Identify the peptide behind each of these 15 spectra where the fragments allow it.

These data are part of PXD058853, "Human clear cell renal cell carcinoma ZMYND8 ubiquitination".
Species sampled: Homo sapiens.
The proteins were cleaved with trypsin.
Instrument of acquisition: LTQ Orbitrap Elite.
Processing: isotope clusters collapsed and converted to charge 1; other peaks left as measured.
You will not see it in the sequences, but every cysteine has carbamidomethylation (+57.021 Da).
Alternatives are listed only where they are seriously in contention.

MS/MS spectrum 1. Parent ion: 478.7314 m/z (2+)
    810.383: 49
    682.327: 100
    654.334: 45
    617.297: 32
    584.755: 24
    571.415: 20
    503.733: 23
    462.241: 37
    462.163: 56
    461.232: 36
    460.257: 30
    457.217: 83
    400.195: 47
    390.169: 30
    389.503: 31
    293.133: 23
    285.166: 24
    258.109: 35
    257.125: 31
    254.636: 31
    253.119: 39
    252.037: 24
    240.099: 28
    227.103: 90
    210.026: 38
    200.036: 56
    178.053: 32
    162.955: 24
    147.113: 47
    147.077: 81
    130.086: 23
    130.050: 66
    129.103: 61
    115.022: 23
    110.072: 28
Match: RQDGPQQQ (secure)
Mods: none; Elemental formula: C37H61N15O15
Peaks accounted for:
682.327 b6
457.217 b4
147.077 y1
130.050 y1-NH3
810.383 b7
400.195 b3
654.334 a6
258.109 y2-NH3
257.125 y2-H2O
285.166 b2

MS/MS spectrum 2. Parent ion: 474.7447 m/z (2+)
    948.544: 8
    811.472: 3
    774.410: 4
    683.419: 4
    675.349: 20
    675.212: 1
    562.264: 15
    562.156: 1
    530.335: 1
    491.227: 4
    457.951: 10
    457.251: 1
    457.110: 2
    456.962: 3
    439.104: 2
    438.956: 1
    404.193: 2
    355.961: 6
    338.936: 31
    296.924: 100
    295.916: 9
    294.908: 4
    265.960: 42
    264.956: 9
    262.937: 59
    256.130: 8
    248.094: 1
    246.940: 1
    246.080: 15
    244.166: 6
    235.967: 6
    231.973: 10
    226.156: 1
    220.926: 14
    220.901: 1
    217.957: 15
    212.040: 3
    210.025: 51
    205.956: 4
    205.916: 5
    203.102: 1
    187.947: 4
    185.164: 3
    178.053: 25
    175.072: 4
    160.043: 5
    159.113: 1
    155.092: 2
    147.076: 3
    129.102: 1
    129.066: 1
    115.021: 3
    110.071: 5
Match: SSVLASCPK (probable)
Mods: only the fixed ones; Elemental formula: C39H69N11O14S
Peaks accounted for:
675.349 y6
562.264 y5
256.130 b3-H2O
244.166 y2
491.227 y4
774.410 y7
175.072 b2
147.076 a2
404.193 y3
226.156 y2-H2O
129.102 y1-H2O

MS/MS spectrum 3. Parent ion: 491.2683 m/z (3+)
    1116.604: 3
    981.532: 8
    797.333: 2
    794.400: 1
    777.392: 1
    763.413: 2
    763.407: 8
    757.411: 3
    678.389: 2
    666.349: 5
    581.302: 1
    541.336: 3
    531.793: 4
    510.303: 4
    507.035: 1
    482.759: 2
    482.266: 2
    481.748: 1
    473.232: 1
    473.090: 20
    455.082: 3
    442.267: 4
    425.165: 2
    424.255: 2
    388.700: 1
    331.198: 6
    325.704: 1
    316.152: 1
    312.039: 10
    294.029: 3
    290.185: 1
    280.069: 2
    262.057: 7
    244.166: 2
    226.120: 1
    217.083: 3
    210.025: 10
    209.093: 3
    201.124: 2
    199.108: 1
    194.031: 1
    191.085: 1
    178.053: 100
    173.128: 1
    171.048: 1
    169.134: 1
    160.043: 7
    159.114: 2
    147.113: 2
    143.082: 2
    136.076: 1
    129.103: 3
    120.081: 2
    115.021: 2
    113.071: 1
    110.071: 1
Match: ANKPVPAQSTFPSK (favoured)
Peaks accounted for:
331.198 y3
666.349 y6
510.303 b5
129.103 y1-H2O
120.081 imm. F
678.389 b7
147.113 y1
388.700 y7-H2O²⁺
473.232 y9-NH3²⁺
794.400 y7
777.392 y7-NH3
481.748 y9²⁺

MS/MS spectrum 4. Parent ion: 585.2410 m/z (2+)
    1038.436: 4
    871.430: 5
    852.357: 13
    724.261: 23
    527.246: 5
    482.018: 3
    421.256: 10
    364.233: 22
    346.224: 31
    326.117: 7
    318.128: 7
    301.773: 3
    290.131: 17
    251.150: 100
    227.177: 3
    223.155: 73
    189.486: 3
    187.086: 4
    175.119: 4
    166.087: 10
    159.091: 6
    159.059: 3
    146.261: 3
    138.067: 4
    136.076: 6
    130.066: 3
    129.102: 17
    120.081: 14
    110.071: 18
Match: MWKPGDECF (secure)
Mods: only the fixed ones; Elemental formula: C52H72N12O15S2
Peaks accounted for:
724.261 y6
290.131 a2
120.081 imm. F
852.357 y7
166.087 y1
326.117 y2
318.128 b2
159.091 imm. W
1038.436 y8

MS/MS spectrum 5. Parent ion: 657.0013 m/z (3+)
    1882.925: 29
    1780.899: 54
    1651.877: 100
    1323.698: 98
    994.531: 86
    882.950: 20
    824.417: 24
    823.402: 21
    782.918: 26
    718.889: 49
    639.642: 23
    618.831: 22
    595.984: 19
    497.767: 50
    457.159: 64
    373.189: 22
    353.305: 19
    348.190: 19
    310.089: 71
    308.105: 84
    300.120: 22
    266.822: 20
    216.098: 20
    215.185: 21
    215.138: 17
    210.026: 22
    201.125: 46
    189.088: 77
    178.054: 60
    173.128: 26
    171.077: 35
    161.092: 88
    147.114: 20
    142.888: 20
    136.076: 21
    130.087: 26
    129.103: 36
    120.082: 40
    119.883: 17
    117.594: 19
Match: TSESGALSLEPSHIGDLQK (probable)
Mods: none; Elemental formula: C83H137N23O32
Peaks accounted for:
1651.877 y16
1323.698 y12
161.092 a2
994.531 y9
189.088 b2
1780.899 y17
497.767 y9²⁺
718.889 y13²⁺
201.125 int(LS)
129.103 y1-H2O
171.077 b2-H2O
782.918 y15²⁺
130.087 y1-NH3
173.128 int(LS-CO)
618.831 y11²⁺
300.120 b3-H2O
147.114 y1
216.098 int(SGA)

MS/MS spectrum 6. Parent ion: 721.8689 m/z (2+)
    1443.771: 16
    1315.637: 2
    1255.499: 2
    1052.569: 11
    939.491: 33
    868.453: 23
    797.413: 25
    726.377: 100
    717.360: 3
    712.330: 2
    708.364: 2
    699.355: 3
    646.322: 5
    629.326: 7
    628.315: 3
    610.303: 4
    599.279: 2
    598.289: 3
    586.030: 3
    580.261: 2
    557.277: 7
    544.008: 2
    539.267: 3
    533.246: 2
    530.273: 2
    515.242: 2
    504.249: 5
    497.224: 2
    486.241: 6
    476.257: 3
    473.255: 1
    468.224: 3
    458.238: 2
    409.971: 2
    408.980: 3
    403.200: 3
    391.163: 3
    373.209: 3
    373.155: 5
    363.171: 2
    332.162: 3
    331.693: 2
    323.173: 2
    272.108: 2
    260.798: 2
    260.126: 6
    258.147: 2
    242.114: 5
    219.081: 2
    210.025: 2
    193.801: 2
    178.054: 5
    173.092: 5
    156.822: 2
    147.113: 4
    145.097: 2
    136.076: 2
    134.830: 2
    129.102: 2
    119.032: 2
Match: TASMLAAAPPQEQK (secure)
Mods: none; Elemental formula: C61H103N17O21S
Peaks accounted for:
726.377 y6
939.491 y9
797.413 y7
868.453 y8
1052.569 y10
629.326 y5
557.277 b6-H2O
260.126 b3
486.241 b5-H2O
373.155 b4-H2O
242.114 b3-H2O
173.092 b2
646.322 b7
504.249 b5
147.113 y1
403.200 int(ASML)
391.163 b4
332.162 int(SML)
628.315 b7-H2O
476.257 a5
699.355 b8-H2O
717.360 b8
515.242 y4-NH3
129.102 y1-H2O
708.364 y6-H2O
363.171 a4
145.097 a2
219.081 int(SM)
323.173 int(PPQ)
258.147 y2-NH3

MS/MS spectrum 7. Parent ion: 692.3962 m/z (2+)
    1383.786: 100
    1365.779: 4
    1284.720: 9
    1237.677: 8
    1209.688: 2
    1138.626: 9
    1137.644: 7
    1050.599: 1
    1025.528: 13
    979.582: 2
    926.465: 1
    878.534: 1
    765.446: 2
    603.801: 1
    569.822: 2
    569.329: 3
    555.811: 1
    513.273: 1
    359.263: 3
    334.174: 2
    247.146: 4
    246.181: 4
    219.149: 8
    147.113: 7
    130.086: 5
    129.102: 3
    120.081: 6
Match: VFSATLGLVDIVK with a sodium ion in place of a proton (+21.982 Da); the site is not settled (probable)
Peaks accounted for:
1383.786 prec
1025.528 b10
1138.626 b11
1284.720 y12
219.149 a2
1237.677 b12
147.113 y1
1137.644 y11
120.081 imm. F
130.086 y1-NH3
246.181 y2
247.146 b2
359.263 y3
129.102 y1-H2O
569.329 y11²⁺
765.446 y7
979.582 y9
1209.688 a12
334.174 b3
878.534 y8
1050.599 y10

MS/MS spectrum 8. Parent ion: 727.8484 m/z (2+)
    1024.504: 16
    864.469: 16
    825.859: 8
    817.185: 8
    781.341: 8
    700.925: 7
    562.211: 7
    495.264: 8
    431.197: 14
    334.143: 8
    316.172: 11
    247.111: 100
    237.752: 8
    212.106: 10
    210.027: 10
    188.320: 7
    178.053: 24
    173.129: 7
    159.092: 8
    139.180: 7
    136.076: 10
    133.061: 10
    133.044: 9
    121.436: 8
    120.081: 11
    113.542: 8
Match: HVTVWQLCPSPM (probable)
Mods: only the fixed ones; Elemental formula: C65H99N17O17S2
Peaks accounted for:
247.111 y2
864.469 b7
1024.504 b8
431.197 y4
133.044 imm. C(cam)
159.092 imm. W
334.143 y3

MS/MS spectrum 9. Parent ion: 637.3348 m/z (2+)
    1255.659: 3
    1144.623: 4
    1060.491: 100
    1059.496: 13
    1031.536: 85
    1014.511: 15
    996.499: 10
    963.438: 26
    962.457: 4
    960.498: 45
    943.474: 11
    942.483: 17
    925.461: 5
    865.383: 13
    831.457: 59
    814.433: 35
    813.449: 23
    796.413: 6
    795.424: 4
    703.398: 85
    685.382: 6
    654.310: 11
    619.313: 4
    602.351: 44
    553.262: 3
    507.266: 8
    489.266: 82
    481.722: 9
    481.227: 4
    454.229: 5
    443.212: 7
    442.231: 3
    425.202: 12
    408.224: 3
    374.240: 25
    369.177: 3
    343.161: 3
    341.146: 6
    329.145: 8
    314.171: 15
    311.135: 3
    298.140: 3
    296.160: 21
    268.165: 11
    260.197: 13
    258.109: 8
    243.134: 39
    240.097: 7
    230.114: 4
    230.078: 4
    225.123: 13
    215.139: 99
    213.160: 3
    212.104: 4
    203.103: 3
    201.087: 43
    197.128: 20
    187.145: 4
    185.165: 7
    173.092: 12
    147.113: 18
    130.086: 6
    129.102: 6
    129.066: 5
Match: ELAEQTLN(+0.98)NIK (secure)
Mods: deamidation on N8; Elemental formula: C54H92N14O21
Peaks accounted for:
215.139 a2
1031.536 y9
703.398 y6
489.266 y4
831.457 y7
960.498 y8
602.351 y5
201.087 int(AE)
243.134 b2
814.433 y7-NH3
374.240 y3
813.449 y7-H2O
296.160 b3-H2O
147.113 y1
942.483 y8-H2O
314.171 b3
1014.511 y9-NH3
260.197 y2
225.123 b2-H2O
425.202 b4-H2O
173.092 int(AE-CO)
654.310 b6-H2O
943.474 y8-NH3
329.145 int(AEQ)
258.109 int(EQ)
507.266 y9-H2O²⁺
443.212 b4
240.097 int(EQ-H2O)
685.382 y6-H2O
129.102 y1-H2O
130.086 y1-NH3
212.104 int(QT-H2O)
230.078 int(N(+0.98)N)
1144.623 y10
230.114 int(QT)
553.262 b5-H2O
311.135 int(AEQ-H2O)
343.161 int(LN(+0.98)N)
442.231 int(LAEQ)

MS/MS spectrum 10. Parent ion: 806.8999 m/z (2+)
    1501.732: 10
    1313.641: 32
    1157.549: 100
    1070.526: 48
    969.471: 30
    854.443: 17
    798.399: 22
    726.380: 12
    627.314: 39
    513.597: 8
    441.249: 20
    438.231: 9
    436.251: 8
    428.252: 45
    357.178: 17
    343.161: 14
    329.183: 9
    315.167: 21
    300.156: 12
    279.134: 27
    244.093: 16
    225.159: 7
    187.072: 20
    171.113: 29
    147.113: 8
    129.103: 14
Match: LGEGVSTDQVGEFFK (secure)
Mods: none; Elemental formula: C72H109N17O25
Peaks accounted for:
1157.549 y10
1070.526 y9
627.314 y5
1313.641 y12
969.471 y8
171.113 b2
441.249 y3
187.072 int(GE)
357.178 b4
854.443 y7
244.093 int(DQ)
343.161 int(DQV)
129.103 y1-H2O
300.156 b3
726.380 y6
329.183 a4
438.231 b5-H2O
147.113 y1

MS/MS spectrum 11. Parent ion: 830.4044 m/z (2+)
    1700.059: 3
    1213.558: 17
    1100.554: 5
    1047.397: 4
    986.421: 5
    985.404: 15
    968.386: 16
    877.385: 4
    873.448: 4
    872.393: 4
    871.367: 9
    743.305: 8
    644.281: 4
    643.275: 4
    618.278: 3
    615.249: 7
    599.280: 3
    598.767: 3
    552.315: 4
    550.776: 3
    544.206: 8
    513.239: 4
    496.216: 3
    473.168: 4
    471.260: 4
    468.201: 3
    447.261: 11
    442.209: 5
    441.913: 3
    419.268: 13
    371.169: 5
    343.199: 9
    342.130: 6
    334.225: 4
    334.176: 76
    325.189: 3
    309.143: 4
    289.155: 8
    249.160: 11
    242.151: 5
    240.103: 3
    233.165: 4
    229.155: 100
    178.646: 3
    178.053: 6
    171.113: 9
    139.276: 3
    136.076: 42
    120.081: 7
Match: VAYIPDEMAAQQNPL (probable)
Mods: none; Elemental formula: C73H114N18O24S
Peaks accounted for:
229.155 y2
334.176 b3
136.076 imm. Y
1213.558 y11
419.268 a4
447.261 b4
171.113 b2
343.199 y3
544.206 int(PDEMA)
615.249 int(PDEMAA)
342.130 int(PDE)
371.169 int(QQN)
442.209 int(AQQN)
473.168 int(PDEM)
471.260 y4
325.189 y3-H2O

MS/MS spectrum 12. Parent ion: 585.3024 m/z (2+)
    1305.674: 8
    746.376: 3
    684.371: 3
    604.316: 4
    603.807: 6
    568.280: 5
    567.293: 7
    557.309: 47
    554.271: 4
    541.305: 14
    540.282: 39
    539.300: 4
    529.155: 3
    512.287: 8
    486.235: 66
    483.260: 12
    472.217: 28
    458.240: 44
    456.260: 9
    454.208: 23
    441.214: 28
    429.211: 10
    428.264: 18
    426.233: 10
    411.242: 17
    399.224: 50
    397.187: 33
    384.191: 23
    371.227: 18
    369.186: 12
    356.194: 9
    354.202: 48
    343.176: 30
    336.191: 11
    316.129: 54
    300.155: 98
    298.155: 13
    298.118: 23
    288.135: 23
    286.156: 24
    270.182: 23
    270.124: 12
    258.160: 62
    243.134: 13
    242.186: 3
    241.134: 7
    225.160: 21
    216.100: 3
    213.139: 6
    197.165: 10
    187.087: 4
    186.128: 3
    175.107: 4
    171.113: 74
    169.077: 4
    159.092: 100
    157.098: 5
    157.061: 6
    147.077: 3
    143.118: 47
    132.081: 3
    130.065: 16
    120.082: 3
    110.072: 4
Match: IEKMQELHAA (uncertain)
Peaks accounted for:
354.202 b3-NH3
540.282 y5
371.227 b3
411.242 y4
298.155 y3
243.134 b2
110.072 imm. H

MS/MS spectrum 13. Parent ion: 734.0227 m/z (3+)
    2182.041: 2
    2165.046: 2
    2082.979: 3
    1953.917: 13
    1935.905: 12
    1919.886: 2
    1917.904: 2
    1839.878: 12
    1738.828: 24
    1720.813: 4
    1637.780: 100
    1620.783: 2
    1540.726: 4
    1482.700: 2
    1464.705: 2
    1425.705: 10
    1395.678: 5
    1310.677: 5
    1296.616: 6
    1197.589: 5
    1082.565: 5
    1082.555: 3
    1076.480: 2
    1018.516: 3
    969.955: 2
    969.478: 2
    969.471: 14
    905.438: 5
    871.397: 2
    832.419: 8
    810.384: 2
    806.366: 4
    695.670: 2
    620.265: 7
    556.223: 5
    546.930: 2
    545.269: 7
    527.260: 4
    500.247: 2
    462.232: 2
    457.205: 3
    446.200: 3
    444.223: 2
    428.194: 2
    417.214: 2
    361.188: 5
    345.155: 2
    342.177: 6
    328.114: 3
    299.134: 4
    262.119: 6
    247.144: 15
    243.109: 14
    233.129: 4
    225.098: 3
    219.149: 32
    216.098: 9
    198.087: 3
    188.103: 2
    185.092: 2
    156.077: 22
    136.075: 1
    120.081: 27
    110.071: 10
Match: VFNTTPDDLDLHVIYDVSH (secure)
Mods: none; Elemental formula: C99H146N24O33
Peaks accounted for:
1637.780 y14
219.149 a2
120.081 imm. F
1738.828 y15
156.077 y1
247.144 b2
243.109 y2
1953.917 y17
1935.905 y17-H2O
1839.878 y16
110.071 imm. H
1425.705 y12
216.098 int(NT)
832.419 y7
620.265 y5
545.269 b5-H2O
262.119 int(FN)
342.177 y3
361.188 b3
1197.589 y10
1082.565 y9
1310.677 y11
556.223 int(PDDLD)
1540.726 y13
1720.813 y15-H2O
457.205 y4
328.114 int(PDD)
225.098 y2-H2O
198.087 int(NT-H2O)
2082.979 y18-H2O
462.232 b4
188.103 int(NT-CO)
810.384 y14-H2O²⁺
444.223 b4-H2O
969.478 y8
136.075 imm. Y

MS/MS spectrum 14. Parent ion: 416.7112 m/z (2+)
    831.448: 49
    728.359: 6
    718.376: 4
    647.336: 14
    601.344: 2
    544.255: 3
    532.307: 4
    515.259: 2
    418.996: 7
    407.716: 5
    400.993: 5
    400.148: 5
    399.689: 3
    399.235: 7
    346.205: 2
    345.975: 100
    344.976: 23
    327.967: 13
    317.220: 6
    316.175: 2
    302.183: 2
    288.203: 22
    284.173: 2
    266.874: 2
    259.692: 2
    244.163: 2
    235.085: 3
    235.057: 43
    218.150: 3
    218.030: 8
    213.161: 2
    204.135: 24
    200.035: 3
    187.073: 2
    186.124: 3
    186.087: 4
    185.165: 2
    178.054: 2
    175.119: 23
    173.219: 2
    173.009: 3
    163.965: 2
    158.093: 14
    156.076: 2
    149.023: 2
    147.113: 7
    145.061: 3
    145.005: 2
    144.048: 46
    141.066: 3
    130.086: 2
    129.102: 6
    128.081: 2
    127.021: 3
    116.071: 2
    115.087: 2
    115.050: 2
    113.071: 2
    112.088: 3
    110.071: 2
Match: NADSVQAK (probable)
Mods: none; Elemental formula: C33H57N11O14
Peaks accounted for:
647.336 y6
158.093 a2
147.113 y1
129.102 y1-H2O
186.087 b2
532.307 y5
718.376 y7
218.150 y2
130.086 y1-NH3
346.205 y3

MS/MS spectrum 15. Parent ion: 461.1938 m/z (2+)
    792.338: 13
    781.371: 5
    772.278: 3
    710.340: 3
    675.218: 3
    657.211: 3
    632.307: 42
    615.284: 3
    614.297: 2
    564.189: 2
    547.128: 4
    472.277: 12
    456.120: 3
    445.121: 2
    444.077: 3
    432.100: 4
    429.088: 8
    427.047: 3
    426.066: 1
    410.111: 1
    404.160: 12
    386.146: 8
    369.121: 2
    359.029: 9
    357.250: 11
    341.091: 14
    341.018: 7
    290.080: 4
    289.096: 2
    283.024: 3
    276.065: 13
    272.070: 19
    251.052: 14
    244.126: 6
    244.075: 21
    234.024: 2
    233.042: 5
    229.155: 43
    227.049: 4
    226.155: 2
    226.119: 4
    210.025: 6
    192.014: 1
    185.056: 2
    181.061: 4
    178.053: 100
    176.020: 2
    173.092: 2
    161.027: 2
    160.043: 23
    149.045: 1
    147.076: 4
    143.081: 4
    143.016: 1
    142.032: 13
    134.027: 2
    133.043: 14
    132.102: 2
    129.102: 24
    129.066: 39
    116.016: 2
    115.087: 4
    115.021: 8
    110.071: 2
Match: ECCDKPL (secure)
Mods: only the fixed ones; Elemental formula: C36H60N10O14S2
Peaks accounted for:
229.155 y2
632.307 y5
272.070 b2-H2O
133.043 imm. C(cam)
792.338 y6
404.160 int(CDK)
472.277 y4
357.250 y3
290.080 b2
432.100 b3-H2O
547.128 b4-H2O
675.218 b5-H2O
772.278 b6-H2O
615.284 y5-NH3
132.102 y1
614.297 y5-H2O
564.189 int(CCDK)